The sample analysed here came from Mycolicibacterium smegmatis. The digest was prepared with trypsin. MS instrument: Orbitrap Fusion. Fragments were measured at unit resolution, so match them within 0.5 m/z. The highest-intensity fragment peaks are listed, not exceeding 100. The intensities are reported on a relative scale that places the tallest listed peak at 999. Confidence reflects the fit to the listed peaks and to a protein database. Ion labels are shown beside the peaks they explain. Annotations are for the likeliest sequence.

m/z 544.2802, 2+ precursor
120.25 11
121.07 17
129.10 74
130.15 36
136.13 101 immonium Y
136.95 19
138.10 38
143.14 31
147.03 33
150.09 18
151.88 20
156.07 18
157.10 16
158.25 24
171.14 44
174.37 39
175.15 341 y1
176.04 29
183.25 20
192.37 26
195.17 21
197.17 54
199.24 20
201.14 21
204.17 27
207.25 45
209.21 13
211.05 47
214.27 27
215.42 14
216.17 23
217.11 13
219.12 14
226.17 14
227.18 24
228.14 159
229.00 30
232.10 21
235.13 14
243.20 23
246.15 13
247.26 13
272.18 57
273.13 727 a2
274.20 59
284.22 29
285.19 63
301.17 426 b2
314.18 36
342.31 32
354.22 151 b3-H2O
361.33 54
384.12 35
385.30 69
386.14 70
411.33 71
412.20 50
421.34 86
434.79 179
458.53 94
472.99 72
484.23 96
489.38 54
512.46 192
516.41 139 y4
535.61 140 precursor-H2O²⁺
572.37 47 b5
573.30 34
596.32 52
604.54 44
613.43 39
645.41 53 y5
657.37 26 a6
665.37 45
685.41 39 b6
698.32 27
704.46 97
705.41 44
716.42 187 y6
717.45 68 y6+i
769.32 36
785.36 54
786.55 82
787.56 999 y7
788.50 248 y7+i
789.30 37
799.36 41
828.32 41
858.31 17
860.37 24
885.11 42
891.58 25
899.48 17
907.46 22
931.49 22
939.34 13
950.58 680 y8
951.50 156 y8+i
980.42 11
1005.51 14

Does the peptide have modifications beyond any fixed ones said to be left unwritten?
No, there is none to report.

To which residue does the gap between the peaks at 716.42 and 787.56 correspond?
Subtraction gives 71.14, which matches the residue mass of alanine (A) (71.04).

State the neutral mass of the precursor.
1086.546 Da, i.e. (m/z − 1.00728) × 2.

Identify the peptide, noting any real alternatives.
1. HYAAELVER, probability 98%

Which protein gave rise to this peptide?
Short-chain dehydrogenase/reductase SDR (MSMEI_4026, I7GCW9), residues 165 to 173.

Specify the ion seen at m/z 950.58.
It is y8 at m/z 950.58: the last 8 residues (YAAELVER), charge 1+.